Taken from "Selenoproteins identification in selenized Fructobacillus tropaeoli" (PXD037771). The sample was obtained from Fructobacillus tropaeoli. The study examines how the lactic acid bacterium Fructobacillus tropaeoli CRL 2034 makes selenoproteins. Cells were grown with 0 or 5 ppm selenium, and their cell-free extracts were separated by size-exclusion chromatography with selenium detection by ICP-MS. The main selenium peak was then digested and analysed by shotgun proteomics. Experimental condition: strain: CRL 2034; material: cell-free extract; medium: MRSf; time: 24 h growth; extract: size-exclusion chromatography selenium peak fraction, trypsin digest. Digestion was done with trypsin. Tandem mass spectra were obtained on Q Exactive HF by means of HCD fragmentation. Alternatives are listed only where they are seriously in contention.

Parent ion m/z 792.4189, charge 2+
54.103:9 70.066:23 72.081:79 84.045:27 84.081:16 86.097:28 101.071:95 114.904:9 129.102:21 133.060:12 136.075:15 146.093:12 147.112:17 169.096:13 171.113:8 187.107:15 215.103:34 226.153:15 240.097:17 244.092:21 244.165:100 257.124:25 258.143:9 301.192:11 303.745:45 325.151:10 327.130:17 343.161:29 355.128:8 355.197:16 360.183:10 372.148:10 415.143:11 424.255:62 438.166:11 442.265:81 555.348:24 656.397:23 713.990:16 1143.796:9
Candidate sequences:
1. VDQQSEQLTLPTPK, probability 99%
PTMs: none
Precursor mass error: +1.9 ppm
Explained intensity: 75%
Cleavages seen: 7 of 13
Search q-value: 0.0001
Organism: Fructobacillus tropaeoli
Observed mass: 1582.823 Da
Assignments: imm P = 70.066 | imm V = 72.081 | imm E-18 = 84.045 | imm K-17 = 84.081 | imm L/I = 86.097 | imm Q = 101.071 | y1-18 = 129.102 | y1 = 147.112 | a2 = 187.107 | b2 = 215.103 | y2-18 = 226.153 | int(DQ) = 244.092 | y2 = 244.165 | int(QQ) = 257.124 | b3-18 = 325.151 | b3 = 343.161 | int(DQQ) = 372.148 | y4-18 = 424.255 | y4 = 442.265 | y5 = 555.348 | y6 = 656.397